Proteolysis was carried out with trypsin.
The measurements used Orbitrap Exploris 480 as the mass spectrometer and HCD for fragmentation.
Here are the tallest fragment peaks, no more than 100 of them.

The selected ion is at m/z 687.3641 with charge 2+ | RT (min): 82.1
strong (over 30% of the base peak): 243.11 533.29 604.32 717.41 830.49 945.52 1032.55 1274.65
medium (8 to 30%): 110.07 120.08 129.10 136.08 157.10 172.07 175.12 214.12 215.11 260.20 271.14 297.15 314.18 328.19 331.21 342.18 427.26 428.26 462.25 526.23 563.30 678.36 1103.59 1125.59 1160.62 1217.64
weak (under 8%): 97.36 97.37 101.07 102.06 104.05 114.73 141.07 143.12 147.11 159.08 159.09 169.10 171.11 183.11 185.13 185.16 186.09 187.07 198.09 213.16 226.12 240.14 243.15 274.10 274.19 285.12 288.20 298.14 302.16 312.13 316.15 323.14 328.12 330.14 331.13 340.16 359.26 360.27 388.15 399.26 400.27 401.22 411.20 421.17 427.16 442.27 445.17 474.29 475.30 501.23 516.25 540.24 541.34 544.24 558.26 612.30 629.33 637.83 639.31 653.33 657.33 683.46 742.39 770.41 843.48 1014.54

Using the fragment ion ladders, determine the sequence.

The precursor's neutral mass is 1372.714 Da, given m/z 687.3641 and charge 2+.

The y ions, taken from the C-terminus, build up from water plus a proton (19.018):
y1 175.12: +156.10 = R
y2 274.19: +99.07 = V
y3 331.21: +57.02 = G
y4 462.25: +131.04 = M
y5 533.29: +71.04 = A
y6 604.32: +71.03 = A
y7 717.41: +113.09 = L/I
y8 830.49: +113.08 = L/I
y9 945.52: +115.03 = D
y10 1032.55: +87.03 = S
y11 1103.59: +71.04 = A
y12 1160.62: +57.03 = G
y13 1217.64: +57.02 = G
y14 1274.65: +57.01 = G
From the last y ion to the whole peptide (MH+): 99.07 = V

Reading the b ions from the N-terminus, with a proton (1.007) as the start:
b(n) 157.10: +156.09 = possibly R, or G + V
b(n) 214.12: +57.02 = G
b(n) 271.14: +57.02 = G
b(n) 342.18: +71.04 = A
b(n) 544.24: +202.06 = possibly A + M, or C + V, or D + S
b(n) 657.33: +113.09 = L/I
b(n) 770.41: +113.08 = L/I

Peptide: VGGGASDLLAAMGVR | calculated mass: 1372.713 Da. The steps do not tell L from I, so the letters chosen there are not shown by the ladders.

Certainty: secure
Peak annotations: y10+ at 1032.55; y6+ at 604.32; y7+ at 717.41; y9+ at 945.52; y8+ at 830.49; internal-GGGA at 243.11; y5+ at 533.29; y14+ at 1274.65; y1+ at 175.12; y3-NH3+ at 314.18; b2+ at 157.10; y11+ at 1103.59; y4+ at 462.25; a2+ at 129.10; y13+ at 1217.64; y3+ at 331.21; y12+ at 1160.62; b4+ at 271.14; precursor-H2O++ at 678.36; b5+ at 342.18; b3+ at 214.12; internal-GGG at 172.07; b7-H2O+ at 526.23; b7+ at 544.24; internal-GGA at 186.09; a4+ at 243.15; internal-ASD at 274.10; imm. M at 104.05; internal-AS-H2O at 141.07; b8-H2O+ at 639.31; y2+ at 274.19; internal-AS at 159.08; internal-LA at 185.13; b8+ at 657.33; y10-H2O+ at 1014.54; internal-SDL at 316.15; y5-NH3+ at 516.25; y14++ at 637.83; internal-GASD at 331.13; b9+ at 770.41; b6-H2O+ at 411.20